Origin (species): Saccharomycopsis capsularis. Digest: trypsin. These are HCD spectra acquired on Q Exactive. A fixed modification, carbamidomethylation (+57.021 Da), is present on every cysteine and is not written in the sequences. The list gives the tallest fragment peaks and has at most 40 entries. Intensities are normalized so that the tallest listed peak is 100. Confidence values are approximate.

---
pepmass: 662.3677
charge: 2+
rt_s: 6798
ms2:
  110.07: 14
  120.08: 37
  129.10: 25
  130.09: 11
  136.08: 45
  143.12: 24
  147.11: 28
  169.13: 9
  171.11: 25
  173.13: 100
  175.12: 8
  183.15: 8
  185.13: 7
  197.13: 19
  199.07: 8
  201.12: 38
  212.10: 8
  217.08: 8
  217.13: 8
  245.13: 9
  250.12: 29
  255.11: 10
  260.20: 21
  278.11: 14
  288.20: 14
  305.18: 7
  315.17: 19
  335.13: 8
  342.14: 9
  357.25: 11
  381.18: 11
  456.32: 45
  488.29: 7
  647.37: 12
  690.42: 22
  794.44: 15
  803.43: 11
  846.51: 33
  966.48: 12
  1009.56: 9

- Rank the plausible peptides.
  SLNYGVSFPVLK
Match confidence: confident, 99%
Competing matches: nothing close

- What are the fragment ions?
  imm F	120.08
y1-H2O	129.10
y1-NH3	130.09
imm Y	136.08
y1	147.11
internal PV-CO	169.13
a2	173.13
internal PV	197.13
b2	201.12
internal FP-CO	217.13
internal FP	245.13
internal NY-CO	250.12
y2	260.20
internal NY	278.11
b3	315.17
internal NYG	335.13
y4	456.32
y6	690.42
y8	846.51

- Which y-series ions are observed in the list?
  y1, y2, y4, y6 and y8.

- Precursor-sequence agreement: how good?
  With a calculated m/z of 662.3690, the error comes to -2.0 ppm.

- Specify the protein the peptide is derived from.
  Glutathione peroxidase (DASC09_047550, A0AAV5QT62, Saccharomycopsis crataegensis), residues 86 to 97.